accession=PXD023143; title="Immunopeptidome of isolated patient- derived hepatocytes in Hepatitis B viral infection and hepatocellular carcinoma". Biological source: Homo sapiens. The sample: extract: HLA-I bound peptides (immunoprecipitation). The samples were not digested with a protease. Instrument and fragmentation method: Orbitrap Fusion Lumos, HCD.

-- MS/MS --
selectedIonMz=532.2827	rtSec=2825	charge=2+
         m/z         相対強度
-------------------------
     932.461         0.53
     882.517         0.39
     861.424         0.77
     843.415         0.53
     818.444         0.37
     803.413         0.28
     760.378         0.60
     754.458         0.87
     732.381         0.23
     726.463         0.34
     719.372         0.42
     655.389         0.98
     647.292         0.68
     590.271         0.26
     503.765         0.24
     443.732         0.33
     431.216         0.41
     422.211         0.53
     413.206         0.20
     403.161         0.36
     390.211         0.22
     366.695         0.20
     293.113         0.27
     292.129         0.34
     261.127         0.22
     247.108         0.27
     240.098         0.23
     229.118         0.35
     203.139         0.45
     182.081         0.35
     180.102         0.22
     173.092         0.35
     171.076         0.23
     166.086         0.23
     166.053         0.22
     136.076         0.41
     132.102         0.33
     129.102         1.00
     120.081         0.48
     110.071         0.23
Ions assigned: 861.424 is b8, 647.292 is b6, 760.378 is b7, 843.415 is b8-H2O, 422.211 is b8-H2O 2+, 932.461 is b9, 203.139 is y2, 431.216 is b8 2+, 132.102 is y1, 590.271 is b5, 732.381 is a7
Ranking: {"RQTGM[+15.9949]GLTAL": 0.99}
Mods: oxidation on M5
Mass error: +1.6 ppm
Explained intensity: 33%
Bonds covered: 5 of 9
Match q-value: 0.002
Taxon: Homo sapiens